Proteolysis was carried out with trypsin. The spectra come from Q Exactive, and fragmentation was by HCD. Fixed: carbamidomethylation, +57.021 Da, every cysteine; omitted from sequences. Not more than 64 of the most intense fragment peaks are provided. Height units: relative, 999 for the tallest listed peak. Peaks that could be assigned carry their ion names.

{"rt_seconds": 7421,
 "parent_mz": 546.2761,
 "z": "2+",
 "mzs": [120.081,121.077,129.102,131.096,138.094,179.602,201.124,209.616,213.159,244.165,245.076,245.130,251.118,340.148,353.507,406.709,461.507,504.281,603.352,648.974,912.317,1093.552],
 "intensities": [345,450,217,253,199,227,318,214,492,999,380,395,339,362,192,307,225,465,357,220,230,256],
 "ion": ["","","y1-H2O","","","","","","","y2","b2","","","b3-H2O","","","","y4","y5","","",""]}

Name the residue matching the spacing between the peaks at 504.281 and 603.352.
That is a gap of 99.071, so it matches valine (V) (residue mass 99.068).

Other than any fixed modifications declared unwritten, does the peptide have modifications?
No modifications to list.

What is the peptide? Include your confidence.
* EDLMVPYPK | 99%

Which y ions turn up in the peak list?
y2, y4 and y5.

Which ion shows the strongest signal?
Ion: y2. m/z: 244.165. Corresponds to the last 2 residues (PK), charge 1+.